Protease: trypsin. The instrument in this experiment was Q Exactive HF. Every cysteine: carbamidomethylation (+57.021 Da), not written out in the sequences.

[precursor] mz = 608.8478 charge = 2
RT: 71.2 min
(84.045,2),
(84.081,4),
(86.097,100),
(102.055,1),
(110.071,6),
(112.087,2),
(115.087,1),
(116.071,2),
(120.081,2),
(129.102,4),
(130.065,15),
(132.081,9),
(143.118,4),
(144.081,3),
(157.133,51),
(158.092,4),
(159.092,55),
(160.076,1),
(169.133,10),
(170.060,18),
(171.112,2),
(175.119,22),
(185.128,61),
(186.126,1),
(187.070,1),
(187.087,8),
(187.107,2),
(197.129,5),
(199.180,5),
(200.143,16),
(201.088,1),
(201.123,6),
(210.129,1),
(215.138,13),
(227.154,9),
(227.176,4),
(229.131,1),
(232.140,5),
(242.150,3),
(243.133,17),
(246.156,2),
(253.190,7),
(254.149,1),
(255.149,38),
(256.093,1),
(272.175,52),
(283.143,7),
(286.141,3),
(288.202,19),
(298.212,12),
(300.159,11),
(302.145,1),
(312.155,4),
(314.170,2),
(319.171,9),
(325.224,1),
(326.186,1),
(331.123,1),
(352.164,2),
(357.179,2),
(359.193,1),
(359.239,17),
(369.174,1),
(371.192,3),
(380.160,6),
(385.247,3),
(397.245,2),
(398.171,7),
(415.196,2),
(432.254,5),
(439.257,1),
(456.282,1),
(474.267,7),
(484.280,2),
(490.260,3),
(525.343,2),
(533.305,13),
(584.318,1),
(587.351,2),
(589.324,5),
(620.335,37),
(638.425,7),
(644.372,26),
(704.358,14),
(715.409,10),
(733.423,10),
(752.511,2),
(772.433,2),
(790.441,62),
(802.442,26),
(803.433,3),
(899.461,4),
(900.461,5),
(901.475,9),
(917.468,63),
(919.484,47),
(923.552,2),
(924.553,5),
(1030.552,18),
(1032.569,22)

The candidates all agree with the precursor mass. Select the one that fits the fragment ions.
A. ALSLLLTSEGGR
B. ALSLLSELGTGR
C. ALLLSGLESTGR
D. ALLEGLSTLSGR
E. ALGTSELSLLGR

D

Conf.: 99%
Explained peaks: 84.045 (imm E-H2O), 86.097 (imm L/I), 102.055 (imm E), 112.087 (imm R-NH3), 143.118 (internal-GL-CO), 157.133 (a2+), 158.092 (y1-NH3+), 171.112 (internal-GL), 175.119 (y1+), 185.128 (b2+), 187.070 (internal-EG), 197.129 (internal-TL-H2O), 199.180 (internal-LL-CO), 201.123 (internal-LS), 215.138 (internal-TL), 227.176 (internal-LL), 232.140 (y2+), 243.133 (internal-LE), 298.212 (b3+), 302.145 (y3-NH3+), 319.171 (y3+), 359.193 (internal-GLST), 432.254 (y4+), 456.282 (a5+), 484.280 (b5+), 533.305 (y5+), 620.335 (y6+), 715.409 (y7-H2O+), 733.423 (y7+), 772.433 (y8-H2O+), 790.441 (y8+), 901.475 (y9-H2O+), 919.484 (y9+), 1032.569 (y10+)
Looks chimeric with: WLDSAGIDLAR [z=2] - 246.156 (y2+), 359.239 (y3+), 415.196 (b3+), 474.267 (y4+), 587.351 (y5+), 644.372 (y6+), 802.442 (y8+), 917.468 (y9+), 1030.552 (y10+)